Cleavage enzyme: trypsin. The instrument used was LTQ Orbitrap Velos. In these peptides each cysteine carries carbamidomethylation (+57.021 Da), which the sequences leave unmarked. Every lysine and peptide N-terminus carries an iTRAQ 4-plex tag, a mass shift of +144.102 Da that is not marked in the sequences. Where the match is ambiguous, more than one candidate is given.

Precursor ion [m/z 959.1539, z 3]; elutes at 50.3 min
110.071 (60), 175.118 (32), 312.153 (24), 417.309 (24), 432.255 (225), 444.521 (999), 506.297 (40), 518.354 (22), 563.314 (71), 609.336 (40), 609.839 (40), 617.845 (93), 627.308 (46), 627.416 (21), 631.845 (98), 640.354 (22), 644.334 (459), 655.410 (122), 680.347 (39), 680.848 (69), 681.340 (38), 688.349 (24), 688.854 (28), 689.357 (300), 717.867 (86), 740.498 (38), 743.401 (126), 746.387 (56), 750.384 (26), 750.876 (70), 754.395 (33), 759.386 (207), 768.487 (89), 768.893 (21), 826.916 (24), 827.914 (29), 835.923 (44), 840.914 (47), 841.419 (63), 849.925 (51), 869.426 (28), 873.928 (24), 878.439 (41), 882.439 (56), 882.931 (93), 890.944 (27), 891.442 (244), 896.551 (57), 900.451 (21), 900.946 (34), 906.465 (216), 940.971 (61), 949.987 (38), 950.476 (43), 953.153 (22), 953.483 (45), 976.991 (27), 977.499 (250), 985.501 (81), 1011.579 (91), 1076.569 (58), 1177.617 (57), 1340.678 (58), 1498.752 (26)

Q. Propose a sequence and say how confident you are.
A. {"KTHIQDNHDGTYTVAYVPDVTGR": "very high, 99%"}

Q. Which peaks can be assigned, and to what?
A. 175.118 (y1), 432.255 (y4), 644.334 (y6), 743.401 (y7), 906.465 (y8), 977.499 (y9), 1076.569 (y10), 1177.617 (y11), 1340.678 (y12), 1498.752 (y14), 417.309 (b1), 518.354 (b2), 655.410 (b3), 768.487 (b4), 896.551 (b5), 1011.579 (b6), 506.297 (b6 2+), 563.314 (b7 2+), 631.845 (b8 2+), 689.357 (b9 2+), 717.867 (b10 2+), 849.925 (b12 2+), 900.451 (b13 2+), 949.987 (b14 2+), 985.501 (b15 2+), 627.308 (y6-NH3), 680.347 (b9-H2O 2+), 680.848 (b9-NH3 2+), 759.386 (b11-H2O 2+), 840.914 (b12-H2O 2+), 891.442 (b13-H2O 2+), 940.971 (b14-H2O 2+), 976.991 (b15-NH3 2+), 627.416 (a3), 740.498 (a4), 953.153 (precursor-H2O 3+), 953.483 (precursor-NH3 3+), 312.153 (internal-VPD), 110.071 (imm H), 681.340 (b9-NH3 2+ isotope), 841.419 (b12-H2O 2+ isotope), 900.946 (b13 2+ isotope), 950.476 (b14 2+ isotope)

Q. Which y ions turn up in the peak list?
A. y1, y4, y6, y7, y8, y9, y10, y11, y12 and y14.